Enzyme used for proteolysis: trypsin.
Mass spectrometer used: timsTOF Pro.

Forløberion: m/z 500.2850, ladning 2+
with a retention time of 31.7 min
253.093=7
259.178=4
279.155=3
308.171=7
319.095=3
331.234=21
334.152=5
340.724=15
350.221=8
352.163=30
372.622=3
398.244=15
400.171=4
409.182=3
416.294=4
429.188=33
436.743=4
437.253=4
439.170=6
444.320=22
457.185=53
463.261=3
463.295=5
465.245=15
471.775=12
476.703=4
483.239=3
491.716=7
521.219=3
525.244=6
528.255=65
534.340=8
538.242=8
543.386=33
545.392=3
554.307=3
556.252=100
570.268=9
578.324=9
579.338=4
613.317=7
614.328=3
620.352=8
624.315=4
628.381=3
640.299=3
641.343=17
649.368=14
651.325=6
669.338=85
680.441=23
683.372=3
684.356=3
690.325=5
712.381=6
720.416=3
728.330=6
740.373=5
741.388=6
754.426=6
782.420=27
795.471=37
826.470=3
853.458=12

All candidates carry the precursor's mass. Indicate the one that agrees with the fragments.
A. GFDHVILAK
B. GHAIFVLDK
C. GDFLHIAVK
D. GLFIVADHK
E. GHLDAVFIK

Answer: A
Tally of matched b and y ions: 13 for A, 2 for B, 5 for C, 2 for D and 4 for E.

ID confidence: 0.99
Peak labels: internal-DH at 253.093, y3 at 331.234, y6(2+) at 340.724, internal-HVI at 350.221, internal-DHV at 352.163, y7(2+) at 398.244, a4 at 429.188, b4-H2O at 439.170, y4 at 444.320, b4 at 457.185, y8-NH3(2+) at 463.261, internal-DHVI at 465.245, y8(2+) at 471.775, a5 at 528.255, b5-H2O at 538.242, y5 at 543.386, b5 at 556.252, a6 at 641.343, b6-H2O at 651.325, b6 at 669.338, y6 at 680.441, a7 at 754.426, b7 at 782.420, y7 at 795.471, b8 at 853.458